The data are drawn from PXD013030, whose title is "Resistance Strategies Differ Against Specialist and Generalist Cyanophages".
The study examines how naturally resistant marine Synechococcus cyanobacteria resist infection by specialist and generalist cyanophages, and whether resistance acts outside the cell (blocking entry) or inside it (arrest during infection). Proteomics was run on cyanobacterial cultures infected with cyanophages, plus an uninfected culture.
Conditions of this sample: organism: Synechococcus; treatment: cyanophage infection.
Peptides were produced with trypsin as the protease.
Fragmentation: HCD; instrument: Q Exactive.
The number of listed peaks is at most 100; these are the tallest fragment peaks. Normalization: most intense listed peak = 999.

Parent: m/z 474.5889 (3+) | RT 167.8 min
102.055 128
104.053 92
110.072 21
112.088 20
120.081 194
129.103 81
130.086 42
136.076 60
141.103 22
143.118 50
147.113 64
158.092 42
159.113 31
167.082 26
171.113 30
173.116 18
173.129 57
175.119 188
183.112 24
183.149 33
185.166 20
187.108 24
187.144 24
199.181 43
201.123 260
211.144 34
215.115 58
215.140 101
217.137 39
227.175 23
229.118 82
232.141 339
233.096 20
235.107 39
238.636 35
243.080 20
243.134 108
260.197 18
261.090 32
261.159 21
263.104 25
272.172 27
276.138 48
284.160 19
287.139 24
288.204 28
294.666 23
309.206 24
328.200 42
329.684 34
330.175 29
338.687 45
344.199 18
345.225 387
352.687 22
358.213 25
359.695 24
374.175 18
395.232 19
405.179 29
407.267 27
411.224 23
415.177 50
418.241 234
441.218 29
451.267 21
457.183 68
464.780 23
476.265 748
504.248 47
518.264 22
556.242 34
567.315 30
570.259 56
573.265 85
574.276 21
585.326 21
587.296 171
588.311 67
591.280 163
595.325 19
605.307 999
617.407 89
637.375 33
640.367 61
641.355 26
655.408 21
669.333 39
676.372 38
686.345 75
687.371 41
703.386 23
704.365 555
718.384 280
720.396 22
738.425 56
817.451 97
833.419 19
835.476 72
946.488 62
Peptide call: M(ox)KEVSLLEMIGR
Assignment confidence: 99%
Also possible: none
Modified residues: oxidation on M1; Molecular formula: C60H108N16O19S2; Calculated monoisotopic mass: 1420.7418 Da; Mass error: +2.2 ppm; Explained intensity: 67%; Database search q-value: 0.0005; Observed mass: 1420.745 Da
Ion assignments: 102.055 (Imm-E) | 104.053 (Imm-M) | 112.088 (Imm-R-NH3) | 143.118 (int. IG-CO) | 158.092 (y1-NH3+) | 159.113 (int. VS-CO) | 171.113 (int. IG) | 173.116 (y3++) | 173.129 (int. SL-CO) | 175.119 (y1+) | 183.112 (int. SL-H2O) | 187.108 (int. VS) | 199.181 (int. LL-CO) | 201.123 (int. SL) | 215.115 (y2-NH3+) | 215.140 (int. LE-CO) | 227.175 (int. LL) | 229.118 (int. EV) | 232.141 (y2+) | 233.096 (int. EM-CO) | 238.636 (y4++) | 243.080 (int. EM-H2O) | 243.134 (int. LE) | 261.090 (int. EM) | 276.138 (b2+) | 287.139 (b5-H2O++) | 328.200 (y3-NH3+) | 345.225 (y3+) | 352.687 (b6++) | 374.175 (int. LEM) | 405.179 (b3+) | 476.265 (y4+) | 504.248 (b4+) | 573.265 (b5-H2O+) | 587.296 (y5-H2O+) | 591.280 (b5+) | 605.307 (y5+) | 640.367 (b6-CH4SO+) | 676.372 (a6+) | 704.365 (b6+) | 817.451 (b7+) | 946.488 (b8+)